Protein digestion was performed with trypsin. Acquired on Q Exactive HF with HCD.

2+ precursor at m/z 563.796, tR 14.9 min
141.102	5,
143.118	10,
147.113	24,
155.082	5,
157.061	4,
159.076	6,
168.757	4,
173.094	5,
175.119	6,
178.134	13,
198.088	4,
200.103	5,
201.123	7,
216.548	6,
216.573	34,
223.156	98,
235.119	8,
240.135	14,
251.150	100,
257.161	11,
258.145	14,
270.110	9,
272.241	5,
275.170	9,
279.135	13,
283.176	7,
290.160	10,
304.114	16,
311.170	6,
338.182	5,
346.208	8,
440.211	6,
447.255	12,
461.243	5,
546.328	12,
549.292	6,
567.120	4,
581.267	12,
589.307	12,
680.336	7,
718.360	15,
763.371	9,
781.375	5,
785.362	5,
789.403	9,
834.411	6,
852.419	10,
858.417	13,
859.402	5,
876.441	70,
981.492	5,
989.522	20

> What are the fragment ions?
y1+	147.113
TA-H2O internal	155.082
SA internal	159.076
TA internal	173.094
AQ internal	200.103
LS internal	201.123
a2+	223.156
b2+	251.150
y2-H2O+	257.161
y2-NH3+	258.145
y2+	275.170
b3+	338.182
y3+	346.208
y4+	447.255
y5+	546.328
b6+	581.267
b7+	680.336
b8-H2O+	763.371
b8+	781.375
y8+	789.403
b9-H2O+	834.411
b9+	852.419
y9+	876.441
y10+	989.522

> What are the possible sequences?
HLSAGDVTAQK
How sure: almost certain, 99%